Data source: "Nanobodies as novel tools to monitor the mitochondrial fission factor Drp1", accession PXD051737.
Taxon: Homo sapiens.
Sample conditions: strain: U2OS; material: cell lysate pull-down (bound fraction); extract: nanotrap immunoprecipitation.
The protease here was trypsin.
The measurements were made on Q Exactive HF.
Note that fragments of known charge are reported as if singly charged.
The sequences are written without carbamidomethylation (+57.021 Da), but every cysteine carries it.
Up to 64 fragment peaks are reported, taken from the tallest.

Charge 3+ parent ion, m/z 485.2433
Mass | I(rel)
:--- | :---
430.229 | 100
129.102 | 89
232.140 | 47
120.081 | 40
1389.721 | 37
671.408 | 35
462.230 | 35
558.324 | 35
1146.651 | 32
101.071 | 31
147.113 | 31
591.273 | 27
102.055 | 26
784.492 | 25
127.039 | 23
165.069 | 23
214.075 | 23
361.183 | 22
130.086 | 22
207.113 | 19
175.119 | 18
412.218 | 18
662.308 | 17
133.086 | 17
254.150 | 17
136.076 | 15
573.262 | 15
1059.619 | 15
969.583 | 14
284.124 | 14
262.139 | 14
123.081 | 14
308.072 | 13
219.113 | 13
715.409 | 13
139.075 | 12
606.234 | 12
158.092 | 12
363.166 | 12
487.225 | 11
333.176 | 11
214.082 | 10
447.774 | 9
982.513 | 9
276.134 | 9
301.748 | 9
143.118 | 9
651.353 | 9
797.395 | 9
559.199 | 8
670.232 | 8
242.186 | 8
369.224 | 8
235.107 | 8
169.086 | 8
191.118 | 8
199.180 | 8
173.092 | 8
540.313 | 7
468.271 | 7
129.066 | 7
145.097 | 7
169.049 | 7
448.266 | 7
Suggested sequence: M[Oxidation]CSFQILKPADK
How sure: secure, 99%
Other possibilities: none close
Modified residues: oxidation on M1
Matched intensity: 48%
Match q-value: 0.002
Species: Homo sapiens
Peptide ends: one end was not made by the enzyme
Ions assigned:
101.071	Imm-Q
120.081	Imm-F
129.102	y1-H2O
130.086	y1-NH3
147.113	y1
262.139	y2
284.124	internal PAD
308.072	b2
333.176	y3
363.166	internal SFQ
412.218	y4-H2O
430.229	y4
447.774	y8-H2O(2+)
448.266	y8-NH3(2+)
540.313	y5-H2O
558.324	y5
606.234	b5-CH4SO
670.232	b5
671.408	y6
784.492	y7
1059.619	y9
1146.651	y10